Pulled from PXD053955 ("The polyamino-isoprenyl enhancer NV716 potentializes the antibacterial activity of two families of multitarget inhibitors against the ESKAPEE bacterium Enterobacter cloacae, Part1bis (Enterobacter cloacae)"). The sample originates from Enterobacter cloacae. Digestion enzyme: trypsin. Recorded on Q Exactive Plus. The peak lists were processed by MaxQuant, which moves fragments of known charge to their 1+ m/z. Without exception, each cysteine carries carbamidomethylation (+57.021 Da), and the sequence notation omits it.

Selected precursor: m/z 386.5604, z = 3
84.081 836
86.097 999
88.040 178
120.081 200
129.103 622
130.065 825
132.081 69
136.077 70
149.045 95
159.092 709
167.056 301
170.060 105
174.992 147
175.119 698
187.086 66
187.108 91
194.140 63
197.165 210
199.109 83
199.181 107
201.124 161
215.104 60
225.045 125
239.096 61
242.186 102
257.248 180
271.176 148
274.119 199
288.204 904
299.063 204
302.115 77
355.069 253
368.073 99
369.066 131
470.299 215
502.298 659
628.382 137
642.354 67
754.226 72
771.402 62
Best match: KIIDWDVLR (confident, 99%)
Molecular formula: C54H88N14O14 | Theoretical neutral mass: 1156.6604 Da | Precursor error: -0.9 ppm | Matched intensity: 58% | From protein: Helix-turn-helix transcriptional regulator (HWQ14_21790, A0A7H8UJQ7) | Taxon: Enterobacter cloacae | Neutral mass: 1156.659 Da | Residues whose order the peaks leave open: K1-I2, I3-D4
Peak identities: 175.119 y1 | 288.204 y2 | 194.140 y3++ | 502.298 y4 | 242.186 b2 | 470.299 b4 | 771.402 b6 | 271.176 y2-NH3 | 187.108 int. DV-CO | 215.104 int. DV | 274.119 int. DW-CO | 302.115 int. DW | 84.081 K-NH3 immonium | 86.097 L/I immonium | 88.040 D immonium | 159.092 W immonium